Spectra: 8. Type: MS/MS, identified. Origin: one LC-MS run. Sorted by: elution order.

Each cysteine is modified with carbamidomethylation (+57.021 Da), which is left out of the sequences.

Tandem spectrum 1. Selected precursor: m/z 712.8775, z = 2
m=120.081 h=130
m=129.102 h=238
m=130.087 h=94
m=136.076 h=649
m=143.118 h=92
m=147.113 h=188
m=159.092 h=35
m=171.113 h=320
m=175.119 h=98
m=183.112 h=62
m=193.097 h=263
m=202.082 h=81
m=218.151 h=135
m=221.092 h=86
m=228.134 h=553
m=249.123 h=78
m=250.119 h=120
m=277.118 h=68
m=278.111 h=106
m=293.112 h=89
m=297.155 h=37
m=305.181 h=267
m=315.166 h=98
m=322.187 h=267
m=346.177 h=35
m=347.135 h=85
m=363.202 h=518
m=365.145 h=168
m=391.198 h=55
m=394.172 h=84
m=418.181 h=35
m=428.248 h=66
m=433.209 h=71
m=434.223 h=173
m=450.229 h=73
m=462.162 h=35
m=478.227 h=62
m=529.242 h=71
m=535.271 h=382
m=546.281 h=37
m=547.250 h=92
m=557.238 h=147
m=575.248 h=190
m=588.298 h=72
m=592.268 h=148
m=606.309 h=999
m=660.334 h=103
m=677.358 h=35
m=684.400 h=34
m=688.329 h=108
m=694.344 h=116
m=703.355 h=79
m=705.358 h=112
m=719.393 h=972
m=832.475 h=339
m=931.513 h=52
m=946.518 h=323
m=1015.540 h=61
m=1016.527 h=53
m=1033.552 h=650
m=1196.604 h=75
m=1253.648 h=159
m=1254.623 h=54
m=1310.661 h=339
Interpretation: IGGYSNLIATESAK as its M+1 isotope (confident)
Bond coverage: 13 of 13
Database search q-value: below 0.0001
Protein's organism: Psylliodes chrysocephalus
Measured neutral mass: 1423.740 Da (M+1 peak)
Assigned peaks: y1 at 147.113; y2 at 218.151; y3 at 305.181; y4 at 434.223; y5 at 535.271; y6 at 606.309; y7 at 719.393; y8 at 832.475; y9 at 946.518; y10 at 1033.552; y11 at 1196.604; y12 at 1253.648; y13 at 1310.661; b2 at 171.113; b3 at 228.134; b4 at 391.198; b5 at 478.227; b6 at 592.268; b7 at 705.358; y1-18 at 129.102; y1-17 at 130.087; y6-18 at 588.298; y10-18 at 1015.540; y10-17 at 1016.527; b6-17 at 575.248; b7-17 at 688.329; a2 at 143.118; a4 at 363.202; a7 at 677.358; int GY-28 at 193.097; int SN at 202.082; int GY at 221.092; int GGY at 278.111; int SNL-18 at 297.155; int SNL at 315.166; int YSN-18 at 347.135; int YSN at 365.145; int SNLI at 428.248; imm Y at 136.076

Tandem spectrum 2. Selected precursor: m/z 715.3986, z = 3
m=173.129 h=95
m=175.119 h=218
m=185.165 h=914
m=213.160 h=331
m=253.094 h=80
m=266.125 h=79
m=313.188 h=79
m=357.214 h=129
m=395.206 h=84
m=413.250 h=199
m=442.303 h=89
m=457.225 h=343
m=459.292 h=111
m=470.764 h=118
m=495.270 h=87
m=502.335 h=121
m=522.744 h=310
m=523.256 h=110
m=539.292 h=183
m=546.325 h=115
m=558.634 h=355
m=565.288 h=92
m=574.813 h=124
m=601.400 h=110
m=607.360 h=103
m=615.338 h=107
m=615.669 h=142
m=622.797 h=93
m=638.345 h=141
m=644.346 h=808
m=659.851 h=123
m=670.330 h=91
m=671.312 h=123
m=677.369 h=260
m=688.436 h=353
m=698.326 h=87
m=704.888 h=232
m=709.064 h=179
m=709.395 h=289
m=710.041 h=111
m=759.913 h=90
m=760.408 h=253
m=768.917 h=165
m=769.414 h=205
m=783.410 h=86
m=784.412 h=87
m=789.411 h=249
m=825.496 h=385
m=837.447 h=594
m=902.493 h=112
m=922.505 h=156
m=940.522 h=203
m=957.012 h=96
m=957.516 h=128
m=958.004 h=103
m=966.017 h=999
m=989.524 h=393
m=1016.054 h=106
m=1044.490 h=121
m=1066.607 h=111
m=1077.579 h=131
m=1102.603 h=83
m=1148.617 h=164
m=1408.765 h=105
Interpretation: LVSGIHQFIAHDHSVTLLR as its M+1 isotope (confident)
Bond coverage: 15 of 18
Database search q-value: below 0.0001
Protein's organism: Psylliodes chrysocephalus
Measured neutral mass: 2143.174 Da (M+1 peak)
Assigned peaks: y1 at 175.119; y4 at 502.335; y5 at 601.400; y6 at 688.436; y7 at 825.496; y7^2 at 413.250; y8 at 940.522; y8^2 at 470.764; y9 at 1077.579; y9^2 at 539.292; y10 at 1148.617; y10^2 at 574.813; y12 at 1408.765; y12^2 at 704.888; y13^2 at 768.917; y14^2 at 837.447; y16^2 at 922.505; y16^3 at 615.338; y17^2 at 966.017; y17^3 at 644.346; y18^3 at 677.369; b2 at 213.160; b4 at 357.214; b6 at 607.360; b10 at 1066.607; b12^2 at 659.851; y13-18^2 at 759.913; y13-17^2 at 760.408; y17-18^2 at 957.012; a2 at 185.165; precursor-18^3 at 709.064; precursor-17^3 at 709.395; int HD at 253.094; int HQ at 266.125; int SGIH at 395.206; y16^3 M+1 at 615.669; y13^2 M+1 at 769.414; y17-18^2 M+1 at 957.516

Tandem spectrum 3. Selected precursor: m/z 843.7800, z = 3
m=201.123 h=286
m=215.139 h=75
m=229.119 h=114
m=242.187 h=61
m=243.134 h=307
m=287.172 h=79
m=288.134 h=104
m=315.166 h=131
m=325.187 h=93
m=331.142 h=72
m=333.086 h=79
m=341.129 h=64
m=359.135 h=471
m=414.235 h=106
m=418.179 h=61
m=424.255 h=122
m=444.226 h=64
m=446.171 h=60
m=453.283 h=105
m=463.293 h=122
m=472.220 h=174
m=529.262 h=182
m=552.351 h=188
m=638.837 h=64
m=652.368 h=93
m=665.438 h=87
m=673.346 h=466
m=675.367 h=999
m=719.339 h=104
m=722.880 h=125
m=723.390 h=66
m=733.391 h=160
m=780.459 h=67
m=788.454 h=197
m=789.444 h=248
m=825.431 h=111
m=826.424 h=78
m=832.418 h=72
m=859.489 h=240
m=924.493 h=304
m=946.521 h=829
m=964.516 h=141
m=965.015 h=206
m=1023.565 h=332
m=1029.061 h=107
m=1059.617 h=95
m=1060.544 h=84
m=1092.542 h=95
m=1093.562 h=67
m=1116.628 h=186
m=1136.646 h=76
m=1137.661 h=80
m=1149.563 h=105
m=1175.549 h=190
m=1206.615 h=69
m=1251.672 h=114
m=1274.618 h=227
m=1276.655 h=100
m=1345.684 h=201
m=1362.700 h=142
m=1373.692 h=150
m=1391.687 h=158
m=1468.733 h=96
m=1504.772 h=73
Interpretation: GDWIKPGAVVIDCGISAIPDSTKK as its M+2 isotope (confident)
Bond coverage: 15 of 23
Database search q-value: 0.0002
Protein's organism: Psylliodes chrysocephalus
Measured neutral mass: 2528.318 Da (M+2 peak)
Assigned peaks: y4 at 463.293; y6 at 675.367; y7 at 788.454; y8 at 859.489; y9 at 946.521; y10 at 1059.617; y11 at 1116.628; y12 at 1276.655; y12^2 at 638.837; y13 at 1391.687; y14 at 1504.772; y19^2 at 964.516; b3 at 359.135; b4 at 472.220; b8 at 825.431; b9 at 924.493; b10 at 1023.565; b11 at 1136.646; b12 at 1251.672; b14 at 1468.733; y13-18 at 1373.692; b3-18 at 341.129; b16-17^2 at 826.424; a3 at 331.142; a4 at 444.226; int IS at 201.123; int ID at 229.119; int IK at 242.187; int PGAV at 325.187; int DCG at 333.086; int CGIS at 418.179; int PGAVV at 424.255; int IDCG at 446.171; int PDSTK at 529.262; y19^2 M+1 at 965.015

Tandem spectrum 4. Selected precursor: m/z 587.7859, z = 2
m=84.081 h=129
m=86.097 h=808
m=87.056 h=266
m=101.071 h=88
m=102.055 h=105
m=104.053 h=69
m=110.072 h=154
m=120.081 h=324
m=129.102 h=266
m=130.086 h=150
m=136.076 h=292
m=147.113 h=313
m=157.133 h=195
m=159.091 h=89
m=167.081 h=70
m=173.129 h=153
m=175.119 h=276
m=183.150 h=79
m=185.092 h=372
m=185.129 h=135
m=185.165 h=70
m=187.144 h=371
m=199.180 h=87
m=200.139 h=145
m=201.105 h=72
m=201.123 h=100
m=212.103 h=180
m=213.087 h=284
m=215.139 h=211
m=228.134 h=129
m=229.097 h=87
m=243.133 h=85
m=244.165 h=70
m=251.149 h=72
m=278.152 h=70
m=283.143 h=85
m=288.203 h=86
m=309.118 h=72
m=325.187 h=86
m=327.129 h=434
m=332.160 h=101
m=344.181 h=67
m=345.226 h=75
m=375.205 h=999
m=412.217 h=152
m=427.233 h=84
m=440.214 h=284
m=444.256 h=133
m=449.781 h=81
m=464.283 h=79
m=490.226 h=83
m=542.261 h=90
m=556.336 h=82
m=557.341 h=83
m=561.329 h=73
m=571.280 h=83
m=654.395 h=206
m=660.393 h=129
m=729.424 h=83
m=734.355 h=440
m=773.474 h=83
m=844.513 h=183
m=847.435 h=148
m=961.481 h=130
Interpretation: DPNLFPDPMK as its M+1 isotope (confident)
Bond coverage: 6 of 9
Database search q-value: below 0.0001
Protein's organism: Psylliodes chrysocephalus
Measured neutral mass: 1173.557 Da (M+1 peak)
Assigned peaks: y1 at 147.113; y2 at 278.152; y3 at 375.205; y6 at 734.355; y7 at 847.435; y8 at 961.481; b2 at 213.087; b3 at 327.129; b4 at 440.214; y1-18 at 129.102; y1-17 at 130.086; b3-18 at 309.118; a2 at 185.092; a4 at 412.217; int NL-28 at 200.139; int PN at 212.103; int NL at 228.134; int PNL at 325.187; imm K-17 at 84.081; imm L/I at 86.097; imm N at 87.056; imm M at 104.053; imm F at 120.081

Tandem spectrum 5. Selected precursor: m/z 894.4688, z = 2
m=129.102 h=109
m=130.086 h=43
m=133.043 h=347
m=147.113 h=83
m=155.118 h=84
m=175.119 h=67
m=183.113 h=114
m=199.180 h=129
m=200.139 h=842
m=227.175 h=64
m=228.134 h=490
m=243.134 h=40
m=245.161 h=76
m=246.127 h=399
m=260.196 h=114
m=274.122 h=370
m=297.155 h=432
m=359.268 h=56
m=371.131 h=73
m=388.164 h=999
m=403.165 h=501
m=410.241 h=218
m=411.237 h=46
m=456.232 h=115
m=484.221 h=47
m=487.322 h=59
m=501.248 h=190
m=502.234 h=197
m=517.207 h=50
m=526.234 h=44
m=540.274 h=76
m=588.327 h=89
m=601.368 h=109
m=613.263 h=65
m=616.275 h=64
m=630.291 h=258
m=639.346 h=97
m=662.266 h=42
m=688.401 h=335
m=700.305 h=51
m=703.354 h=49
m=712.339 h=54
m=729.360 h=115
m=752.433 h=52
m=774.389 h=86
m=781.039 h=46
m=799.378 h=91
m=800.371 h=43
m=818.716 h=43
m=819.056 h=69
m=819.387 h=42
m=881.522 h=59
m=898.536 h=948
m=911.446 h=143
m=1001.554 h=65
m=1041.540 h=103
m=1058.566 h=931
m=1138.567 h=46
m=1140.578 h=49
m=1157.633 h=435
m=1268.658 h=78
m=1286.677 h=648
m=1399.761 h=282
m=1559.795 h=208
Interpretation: NICIEVCPISNQVLK as its M+1 isotope (confident)
Bond coverage: 12 of 14
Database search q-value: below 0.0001
Protein's organism: Psylliodes chrysocephalus
Measured neutral mass: 1786.923 Da (M+1 peak)
Assigned peaks: y1 at 147.113; y2 at 260.196; y3 at 359.268; y4 at 487.322; y5 at 601.368; y6 at 688.401; y8 at 898.536; y9 at 1058.566; y10 at 1157.633; y11 at 1286.677; y12 at 1399.761; y13 at 1559.795; b2 at 228.134; b3 at 388.164; b4 at 501.248; b5 at 630.291; b6 at 729.360; y1-18 at 129.102; y1-17 at 130.086; y9-17 at 1041.540; y11-18 at 1268.658; b4-17 at 484.221; b5-17 at 613.263; b6-17 at 712.339; a2 at 200.139; int IE at 243.134; int IC-28 at 246.127; int IC at 274.122; int CIE at 403.165; int CIEV at 502.234; int PISNQ at 540.274; int PISNQV at 639.346; imm C(cam) at 133.043

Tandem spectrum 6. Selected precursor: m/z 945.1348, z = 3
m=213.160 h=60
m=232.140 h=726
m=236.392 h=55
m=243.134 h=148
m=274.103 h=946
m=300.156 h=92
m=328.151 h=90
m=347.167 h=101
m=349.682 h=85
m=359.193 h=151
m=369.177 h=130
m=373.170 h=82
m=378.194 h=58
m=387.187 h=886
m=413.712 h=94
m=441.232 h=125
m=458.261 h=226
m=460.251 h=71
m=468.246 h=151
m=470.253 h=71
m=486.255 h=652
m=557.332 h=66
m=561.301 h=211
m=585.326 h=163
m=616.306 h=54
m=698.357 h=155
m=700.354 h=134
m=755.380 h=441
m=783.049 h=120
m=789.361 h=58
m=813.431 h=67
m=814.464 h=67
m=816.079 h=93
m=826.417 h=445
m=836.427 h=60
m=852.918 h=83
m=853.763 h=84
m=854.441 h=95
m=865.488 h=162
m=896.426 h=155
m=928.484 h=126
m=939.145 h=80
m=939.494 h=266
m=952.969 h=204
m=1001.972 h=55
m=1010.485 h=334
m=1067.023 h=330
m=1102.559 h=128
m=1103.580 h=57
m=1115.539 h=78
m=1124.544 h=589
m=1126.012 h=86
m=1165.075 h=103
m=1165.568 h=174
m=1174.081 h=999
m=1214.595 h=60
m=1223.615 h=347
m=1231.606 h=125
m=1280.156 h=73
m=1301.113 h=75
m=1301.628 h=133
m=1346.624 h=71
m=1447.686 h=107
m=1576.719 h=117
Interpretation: SGELVVDIDLSKETDEYLAGHTIDGR as its M+1 isotope (confident)
Bond coverage: 22 of 25
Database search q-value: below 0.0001
Protein's organism: Psylliodes chrysocephalus
Measured neutral mass: 2832.383 Da (M+1 peak)
Assigned peaks: y2 at 232.140; y3 at 347.167; y4 at 460.251; y5 at 561.301; y6 at 698.357; y6^2 at 349.682; y7 at 755.380; y7^2 at 378.194; y8 at 826.417; y8^2 at 413.712; y9 at 939.494; y9^2 at 470.253; y10 at 1102.559; y11 at 1231.606; y11^2 at 616.306; y12 at 1346.624; y13 at 1447.686; y14 at 1576.719; y15^2 at 852.918; y16^2 at 896.426; y17^2 at 952.969; y18^2 at 1010.485; y19^2 at 1067.023; y20^2 at 1124.544; y21^2 at 1174.081; y22^2 at 1223.615; y23^2 at 1280.156; y23^3 at 853.763; b3 at 274.103; b4 at 387.187; b5 at 486.255; b6 at 585.326; b7 at 700.354; b8 at 813.431; b24^2 at 1301.113; y11-17 at 1214.595; y18-17^2 at 1001.972; y20-18^2 at 1115.539; y21-18^2 at 1165.075; y21-17^2 at 1165.568; b4-18 at 369.177; b5-18 at 468.246; a4 at 359.193; a5 at 458.261; a6 at 557.332; int LV at 213.160; int EL at 243.134; int GEL at 300.156

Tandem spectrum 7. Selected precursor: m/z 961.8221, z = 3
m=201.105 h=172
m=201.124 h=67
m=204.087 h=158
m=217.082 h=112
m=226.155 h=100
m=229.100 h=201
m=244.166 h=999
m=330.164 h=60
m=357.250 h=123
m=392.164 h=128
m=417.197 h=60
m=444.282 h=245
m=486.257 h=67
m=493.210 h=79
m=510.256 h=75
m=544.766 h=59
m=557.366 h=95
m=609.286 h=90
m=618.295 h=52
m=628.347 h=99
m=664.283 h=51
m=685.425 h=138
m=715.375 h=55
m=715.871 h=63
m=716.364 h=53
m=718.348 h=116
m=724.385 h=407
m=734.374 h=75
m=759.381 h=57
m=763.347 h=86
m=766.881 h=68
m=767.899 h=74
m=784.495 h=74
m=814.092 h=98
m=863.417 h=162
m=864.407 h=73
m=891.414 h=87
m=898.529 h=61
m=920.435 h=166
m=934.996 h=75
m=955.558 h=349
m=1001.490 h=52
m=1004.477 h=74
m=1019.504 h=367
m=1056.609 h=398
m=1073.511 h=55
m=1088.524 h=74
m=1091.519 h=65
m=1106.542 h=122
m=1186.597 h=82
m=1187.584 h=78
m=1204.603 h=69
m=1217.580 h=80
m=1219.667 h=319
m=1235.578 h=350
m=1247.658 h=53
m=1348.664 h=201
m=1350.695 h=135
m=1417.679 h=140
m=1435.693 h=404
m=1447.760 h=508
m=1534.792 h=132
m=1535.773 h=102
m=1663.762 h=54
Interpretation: KLEDTFEGVSELSPMYTGNVQISIPK as its M+1 isotope (confident)
Bond coverage: 20 of 25
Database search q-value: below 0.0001
Protein's organism: Psylliodes chrysocephalus
Measured neutral mass: 2882.444 Da (M+1 peak)
Assigned peaks: y2 at 244.166; y3 at 357.250; y4 at 444.282; y5 at 557.366; y6 at 685.425; y7 at 784.495; y8 at 898.529; y9 at 955.558; y10 at 1056.609; y11 at 1219.667; y12 at 1350.695; y13 at 1447.760; y13^2 at 724.385; y14 at 1534.792; y14^2 at 767.899; b4 at 486.257; b6 at 734.374; b7 at 863.417; b8 at 920.435; b9 at 1019.504; b9^2 at 510.256; b10 at 1106.542; b11 at 1235.578; b11^2 at 618.295; b12 at 1348.664; b13 at 1435.693; b13^2 at 718.348; b14^2 at 766.881; y2-18 at 226.155; y13-18^2 at 715.375; y13-17^2 at 715.871; y14-17^2 at 759.381; b6-18 at 716.364; b9-18 at 1001.490; b10-18 at 1088.524; b10-18^2 at 544.766; b11-18 at 1217.580; b11-18^2 at 609.286; b13-18 at 1417.679; int PM-28 at 201.105; int LS at 201.124; int DT at 217.082; int PM at 229.100; int SEL at 330.164; int PMY at 392.164; int SELS at 417.197; int PMYT at 493.210

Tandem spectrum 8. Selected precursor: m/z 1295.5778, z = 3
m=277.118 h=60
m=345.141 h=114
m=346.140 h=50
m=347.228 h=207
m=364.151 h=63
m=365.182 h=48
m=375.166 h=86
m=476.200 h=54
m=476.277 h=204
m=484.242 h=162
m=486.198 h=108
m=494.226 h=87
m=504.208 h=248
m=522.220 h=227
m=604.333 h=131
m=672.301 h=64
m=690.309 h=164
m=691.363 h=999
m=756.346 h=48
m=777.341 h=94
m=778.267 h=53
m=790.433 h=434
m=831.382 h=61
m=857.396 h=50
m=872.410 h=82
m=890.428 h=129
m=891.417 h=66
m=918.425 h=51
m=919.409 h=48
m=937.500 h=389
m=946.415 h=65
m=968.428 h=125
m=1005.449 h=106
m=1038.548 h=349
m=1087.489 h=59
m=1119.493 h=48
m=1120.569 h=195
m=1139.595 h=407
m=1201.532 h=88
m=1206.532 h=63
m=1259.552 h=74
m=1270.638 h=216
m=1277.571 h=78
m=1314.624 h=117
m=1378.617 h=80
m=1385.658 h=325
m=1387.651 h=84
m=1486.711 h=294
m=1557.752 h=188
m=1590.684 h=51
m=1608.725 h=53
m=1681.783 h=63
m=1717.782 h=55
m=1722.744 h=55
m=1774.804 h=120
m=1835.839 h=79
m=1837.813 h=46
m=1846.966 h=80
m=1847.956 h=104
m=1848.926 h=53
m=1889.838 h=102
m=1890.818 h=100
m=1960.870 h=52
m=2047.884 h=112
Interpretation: GTSFEPASLDGGSATTENISADGCATDMTTFVSQELSK as its M+2 isotope (confident)
Bond coverage: 28 of 37
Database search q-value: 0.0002
Protein's organism: Psylliodes chrysocephalus
Measured neutral mass: 3883.712 Da (M+2 peak)
Assigned peaks: y3 at 347.228; y4 at 476.277; y5 at 604.333; y6 at 691.363; y7 at 790.433; y8 at 937.500; y9 at 1038.548; y10 at 1139.595; y11 at 1270.638; y12 at 1385.658; y13 at 1486.711; y14 at 1557.752; y15 at 1717.782; y16 at 1774.804; y17 at 1889.838; y18 at 1960.870; y19 at 2047.884; b5 at 522.220; b7 at 690.309; b8 at 777.341; b9 at 890.428; b10 at 1005.449; b12 at 1119.493; b13 at 1206.532; b14 at 1277.571; b15 at 1378.617; b17 at 1608.725; b18 at 1722.744; b19 at 1835.839; b4-18 at 375.166; b5-18 at 504.208; b7-18 at 672.301; b9-18 at 872.410; b14-18 at 1259.552; b17-18 at 1590.684; a5 at 494.226; int FE at 277.118; int TEN at 345.141; int SFE-18 at 346.140; int SFE at 364.151; int PASLD at 484.242

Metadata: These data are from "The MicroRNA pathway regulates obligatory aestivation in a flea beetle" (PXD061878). Sample from Psylliodes chrysocephalus. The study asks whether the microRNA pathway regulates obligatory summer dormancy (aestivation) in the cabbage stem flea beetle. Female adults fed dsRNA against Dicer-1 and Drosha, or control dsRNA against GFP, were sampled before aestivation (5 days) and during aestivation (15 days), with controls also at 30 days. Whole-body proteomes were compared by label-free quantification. Experimental condition: material: whole body, adult females (pool of 4). Digestion: trypsin. Instrument: Q Exactive, HCD.